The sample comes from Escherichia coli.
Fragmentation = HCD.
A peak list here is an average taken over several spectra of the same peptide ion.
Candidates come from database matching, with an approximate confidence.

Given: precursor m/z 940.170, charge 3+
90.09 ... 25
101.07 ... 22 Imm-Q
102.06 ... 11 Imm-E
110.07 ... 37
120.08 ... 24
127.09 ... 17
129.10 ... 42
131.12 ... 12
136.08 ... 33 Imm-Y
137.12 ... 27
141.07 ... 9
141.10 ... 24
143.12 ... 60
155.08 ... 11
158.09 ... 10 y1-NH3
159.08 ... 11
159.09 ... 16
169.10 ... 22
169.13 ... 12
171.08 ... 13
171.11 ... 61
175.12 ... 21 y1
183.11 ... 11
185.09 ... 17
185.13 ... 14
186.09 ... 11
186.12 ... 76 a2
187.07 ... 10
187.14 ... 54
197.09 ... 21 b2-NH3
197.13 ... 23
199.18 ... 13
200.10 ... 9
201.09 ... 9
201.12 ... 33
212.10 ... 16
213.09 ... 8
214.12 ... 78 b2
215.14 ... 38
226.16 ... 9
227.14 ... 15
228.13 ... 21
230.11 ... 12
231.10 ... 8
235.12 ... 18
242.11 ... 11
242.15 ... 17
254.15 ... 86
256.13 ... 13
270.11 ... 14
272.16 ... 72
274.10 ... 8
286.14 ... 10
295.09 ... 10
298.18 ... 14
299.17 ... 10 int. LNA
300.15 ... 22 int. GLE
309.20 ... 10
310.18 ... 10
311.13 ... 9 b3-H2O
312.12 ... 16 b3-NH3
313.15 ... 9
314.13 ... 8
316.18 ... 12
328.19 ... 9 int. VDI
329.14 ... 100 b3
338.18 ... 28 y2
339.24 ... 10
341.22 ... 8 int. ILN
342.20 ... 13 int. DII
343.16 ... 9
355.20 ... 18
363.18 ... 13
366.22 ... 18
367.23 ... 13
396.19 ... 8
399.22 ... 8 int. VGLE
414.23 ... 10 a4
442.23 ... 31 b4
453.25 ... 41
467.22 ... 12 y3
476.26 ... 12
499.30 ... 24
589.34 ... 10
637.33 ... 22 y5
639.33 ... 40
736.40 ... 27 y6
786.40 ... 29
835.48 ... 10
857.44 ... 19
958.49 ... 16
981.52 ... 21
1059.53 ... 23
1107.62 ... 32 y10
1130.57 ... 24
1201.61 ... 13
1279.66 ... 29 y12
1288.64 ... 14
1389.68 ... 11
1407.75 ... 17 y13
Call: NVDIILNAQTTEVKGDGSKVVGLEYR
How sure: 99%
Modified residues: none
Molecular formula: C122H204N34O42
Monoisotopic mass: 2817.4872 Da
Intensity explained: 31%
Protein: Alkyl hydroperoxide reductase subunit F (ahpF, P35340)
Protein positions: 405-430